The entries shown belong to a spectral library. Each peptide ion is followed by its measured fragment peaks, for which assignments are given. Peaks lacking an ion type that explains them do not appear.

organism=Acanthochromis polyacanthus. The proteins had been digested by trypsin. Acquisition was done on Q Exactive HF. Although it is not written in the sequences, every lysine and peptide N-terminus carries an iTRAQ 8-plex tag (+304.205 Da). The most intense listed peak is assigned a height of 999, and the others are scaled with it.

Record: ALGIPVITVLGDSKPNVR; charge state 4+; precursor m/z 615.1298
• 1289.735 63 "y9"
• 1176.670 124 "y8"
• 1004.607 61 "y6"
• 855.562 191 "b6"
• 745.438 81 "y11++"
• 659.437 783 "b4"
• 645.370 78 "y9++"
• 631.442 167 "a4"
• 588.835 110 "y8++"
• 546.354 999 "b3"
• 502.811 86 "y6++"
• 489.332 164 "b2"
• 485.282 257 "y4"
• 411.262 71 "PVIT internal"
• 376.247 333 "b1"
• 310.213 110 "IPV internal"
• 305.209 243 "whole tag"
• 175.119 261 "y1"
Conf.: confident

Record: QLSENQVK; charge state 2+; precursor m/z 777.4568
• 1121.637 202 "y7"
• 1103.592 198 "b7"
• 1008.553 99 "y6"
• 1004.533 302 "b6"
• 876.466 202 "b5"
• 792.483 95 "y4"
• 762.421 83 "b4"
• 633.380 68 "b3"
• 550.384 197 "y2"
• 546.352 360 "b2"
• 451.315 830 "y1"
• 433.269 999 "b1"
• 305.209 484 "whole tag"
Conf.: confident

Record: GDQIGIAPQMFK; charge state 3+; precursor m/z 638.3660
• 959.544 273 "b7"
• 954.529 269 "y5"
• 888.509 266 "b6"
• 860.510 118 "a6"
• 857.490 48 "y4"
• 840.454 46 "y4-NH3"
• 775.423 841 "b5"
• 729.428 268 "y3"
• 718.400 189 "b4"
• 690.407 52 "a4"
• 605.318 567 "b3"
• 598.383 319 "y2"
• 477.259 342 "b2"
• 451.316 999 "y1"
• 362.232 58 "b1"
• 357.157 132 "PQM internal"
• 305.210 338 "whole tag"
• 104.053 112 "Imm-M"
• 101.071 160 "Imm-Q"
Conf.: confident

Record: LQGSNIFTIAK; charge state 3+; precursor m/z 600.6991
• 1147.630 174 "b8-H2O"
• 917.531 344 "b6"
• 883.549 45 "y5"
• 804.449 768 "b5"
• 736.478 181 "y4"
• 690.406 48 "b4"
• 672.395 52 "b4-H2O"
• 635.434 213 "y3"
• 603.371 131 "b3"
• 546.355 293 "b2"
• 522.353 999 "y2"
• 451.316 979 "y1"
• 418.294 558 "b1"
• 390.299 48 "a1"
• 305.210 362 "whole tag"
• 101.071 141 "Imm-Q"
Conf.: confident

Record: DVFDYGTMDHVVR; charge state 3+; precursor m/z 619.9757
• 1192.543 51 "y10"
• 1077.513 72 "y9"
• 914.450 191 "y8"
• 857.429 68 "y7"
• 781.402 420 "b4"
• 756.381 117 "y6"
• 666.375 93 "b3"
• 638.380 27 "a3"
• 625.344 141 "y5"
• 519.307 440 "b2"
• 510.316 446 "y4"
• 491.310 76 "a2"
• 420.238 712 "b1"
• 373.257 108 "y3"
• 362.173 25 "VFD internal"
• 305.211 99 "whole tag"
• 274.187 107 "y2"
• 263.102 117 "FD internal"
• 237.135 56 "HV internal"
• 221.093 26 "YG internal"
• 175.119 432 "y1"
• 158.092 50 "y1-NH3"
• 136.076 999 "Imm-Y"
• 112.087 43 "Imm-R-NH3"
• 110.072 351 "Imm-H"
• 104.053 86 "Imm-M"
Conf.: confident